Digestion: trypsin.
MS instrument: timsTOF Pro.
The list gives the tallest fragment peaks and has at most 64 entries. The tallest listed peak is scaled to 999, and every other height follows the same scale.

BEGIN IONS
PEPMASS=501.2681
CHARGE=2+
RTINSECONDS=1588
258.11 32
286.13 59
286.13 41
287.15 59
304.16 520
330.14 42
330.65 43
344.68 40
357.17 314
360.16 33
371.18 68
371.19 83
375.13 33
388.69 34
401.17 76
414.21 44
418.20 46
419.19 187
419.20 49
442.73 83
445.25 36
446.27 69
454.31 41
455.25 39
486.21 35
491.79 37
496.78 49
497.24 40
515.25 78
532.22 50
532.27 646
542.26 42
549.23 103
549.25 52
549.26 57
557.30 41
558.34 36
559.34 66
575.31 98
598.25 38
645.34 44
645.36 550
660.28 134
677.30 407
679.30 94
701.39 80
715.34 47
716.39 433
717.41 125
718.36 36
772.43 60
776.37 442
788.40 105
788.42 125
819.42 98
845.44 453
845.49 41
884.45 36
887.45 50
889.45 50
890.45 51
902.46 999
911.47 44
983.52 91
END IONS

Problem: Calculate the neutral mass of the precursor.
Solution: 1000.522 Da, obtained as 2 × (m/z − 1.00728).

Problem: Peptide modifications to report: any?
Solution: Modifications to report: none.

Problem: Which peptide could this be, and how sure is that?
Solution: VGEALLDER - 0.99

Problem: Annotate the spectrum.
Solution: 258.11 is internal-GEA, 304.16 is y2, 357.17 is b4, 371.19 is internal-GEAL, 401.17 is y3-18, 414.21 is y7-18^2+, 419.19 is y3, 442.73 is y8-18^2+, 532.27 is y4, 645.36 is y5, 716.39 is y6, 845.44 is y7, 884.45 is y8-18, 902.46 is y8

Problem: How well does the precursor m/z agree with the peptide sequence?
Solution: Theory gives m/z 501.2667; the error is then +2.7 ppm.

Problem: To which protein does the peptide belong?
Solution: Nucleoside permease nupC (CCNA_02171, A0A0H3C8D8), residues 350 to 358.

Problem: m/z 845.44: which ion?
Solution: m/z 845.44 is identified as y7, representing the last 7 residues (EALLDER), charge 1+.